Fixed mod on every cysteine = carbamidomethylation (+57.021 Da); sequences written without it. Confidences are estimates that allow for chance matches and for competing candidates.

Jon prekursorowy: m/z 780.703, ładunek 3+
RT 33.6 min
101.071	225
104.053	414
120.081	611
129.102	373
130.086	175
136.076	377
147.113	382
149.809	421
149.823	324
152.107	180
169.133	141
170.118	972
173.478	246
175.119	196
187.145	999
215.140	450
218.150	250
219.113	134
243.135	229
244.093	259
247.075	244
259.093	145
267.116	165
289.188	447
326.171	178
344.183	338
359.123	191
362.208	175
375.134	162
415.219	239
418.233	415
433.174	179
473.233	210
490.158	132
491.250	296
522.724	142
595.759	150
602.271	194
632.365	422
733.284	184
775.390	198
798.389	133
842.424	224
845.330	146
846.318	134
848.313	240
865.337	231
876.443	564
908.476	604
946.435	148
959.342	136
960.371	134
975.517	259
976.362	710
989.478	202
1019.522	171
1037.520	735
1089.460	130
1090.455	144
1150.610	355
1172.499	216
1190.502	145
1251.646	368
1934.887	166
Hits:
* MDQDKDDQITLEEFK[hydroxyisobutyryl]EAAK: 0.90
Molecular formula: C99H158N24O39S
Calculated monoisotopic mass: 2339.0839 Da
Intensity explained: 65%
Protein's organism: Mus musculus
Observed mass: 2339.087 Da
Residues the ladder does not order: M1-D2, K5-D6, E13-F14
Fragment assignments:
- y1 +K, 147.113
- y2 +A, 218.150
- y3 +A, 289.188
- y4 +E, 418.233
- y5 +K[hydroxyisobutyryl], 632.365
- y7 +EF, 908.476
- y8 +E, 1037.520
- y9 +L, 1150.610
- y10 +T, 1251.646
- b2 +MD, 247.075
- b3 +Q, 375.134
- b4 +D, 490.158
- b6 +KD, 733.284
- b7 +D, 848.313
- b8 +Q, 976.362
- b9 +I, 1089.460
- b10 +T, 1190.502
- b10^2, 595.759
- y1-H2O, 129.102
- y1-NH3, 130.086
- y8-H2O, 1019.522
- b8-NH3, 959.342
- b10-H2O, 1172.499
- internal-IT-CO, 187.145
- internal-IT, 215.140
- internal-LE, 243.135
- internal-DQ, 244.093
- internal-EE, 259.093
- internal-K[hydroxyisobutyryl]E-H2O, 326.171
- internal-K[hydroxyisobutyryl]E, 344.183
- internal-DQD, 359.123
- internal-FK[hydroxyisobutyryl], 362.208
- internal-K[hydroxyisobutyryl]EA, 415.219
- internal-EFK[hydroxyisobutyryl], 491.250
- imm(Q), 101.071
- imm(M), 104.053
- imm(F), 120.081
- b9 iso1, 1090.455

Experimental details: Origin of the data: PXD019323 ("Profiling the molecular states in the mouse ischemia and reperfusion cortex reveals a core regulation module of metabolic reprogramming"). This one is from Mus musculus. Proteins were proteolysed with trypsin. These are HCD spectra acquired on Q Exactive Plus.